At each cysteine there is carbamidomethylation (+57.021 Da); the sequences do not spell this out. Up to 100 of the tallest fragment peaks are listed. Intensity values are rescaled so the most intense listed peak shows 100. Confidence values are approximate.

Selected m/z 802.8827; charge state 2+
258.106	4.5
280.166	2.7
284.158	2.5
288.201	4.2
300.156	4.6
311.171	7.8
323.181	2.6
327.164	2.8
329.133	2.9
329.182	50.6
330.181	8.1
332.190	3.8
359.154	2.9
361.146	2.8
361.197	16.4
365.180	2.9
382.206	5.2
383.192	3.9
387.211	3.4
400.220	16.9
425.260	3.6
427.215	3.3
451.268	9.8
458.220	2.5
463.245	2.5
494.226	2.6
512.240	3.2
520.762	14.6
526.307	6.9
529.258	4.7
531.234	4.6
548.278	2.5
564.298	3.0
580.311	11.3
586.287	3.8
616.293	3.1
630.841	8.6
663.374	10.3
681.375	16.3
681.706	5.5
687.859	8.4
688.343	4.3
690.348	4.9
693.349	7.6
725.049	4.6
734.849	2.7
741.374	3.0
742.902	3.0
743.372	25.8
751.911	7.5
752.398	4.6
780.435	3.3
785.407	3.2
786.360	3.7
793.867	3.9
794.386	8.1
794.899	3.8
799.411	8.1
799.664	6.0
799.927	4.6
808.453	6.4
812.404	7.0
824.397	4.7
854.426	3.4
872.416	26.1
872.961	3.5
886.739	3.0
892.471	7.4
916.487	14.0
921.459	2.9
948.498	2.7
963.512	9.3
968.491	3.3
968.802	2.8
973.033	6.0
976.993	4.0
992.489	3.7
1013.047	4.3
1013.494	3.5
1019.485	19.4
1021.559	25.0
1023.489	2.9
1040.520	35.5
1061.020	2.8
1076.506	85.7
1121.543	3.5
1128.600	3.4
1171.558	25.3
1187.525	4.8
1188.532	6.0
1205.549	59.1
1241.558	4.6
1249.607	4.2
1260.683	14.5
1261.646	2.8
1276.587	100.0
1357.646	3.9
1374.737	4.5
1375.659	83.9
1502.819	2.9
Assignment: TQVAEGFEYEYLR - 0.99
PTMs: none; Formula: C73H105N17O24; Calculated mass: 1603.7518 Da; Precursor error: -0.6 ppm; Explained intensity: 53%; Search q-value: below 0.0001; From protein: Uncharacterized protein (MXAN_3953, Q1D5E0); Residues: 436-448; Species: Myxococcus xanthus; Observed mass: 1603.751 Da; Stretches of unproven order: T1-Q2, L12-R13
Ions assigned: 1276.587 (y10) | 1076.506 (y8) | 1375.659 (y11) | 1205.549 (y9) | 329.182 (b3) | 872.416 (y6) | 743.372 (y5) | 1019.485 (y7) | 400.220 (b4) | 580.311 (y4) | 451.268 (y3) | 311.171 (b3-H2O) | 1188.532 (y9-NH3) | 382.206 (b4-H2O) | 529.258 (b5) | 300.156 (int. VAE) | 288.201 (y2) | 383.192 (b4-NH3) | 1357.646 (y11-H2O) | 586.287 (b6) | 512.240 (b5-NH3)

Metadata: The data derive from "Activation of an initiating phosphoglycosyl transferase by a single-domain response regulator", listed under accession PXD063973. Sampled organism(s): Myxococcus xanthus DK 1622. Digestion: trypsin. The instrument in this experiment was Orbitrap Exploris 480; ions were fragmented by HCD.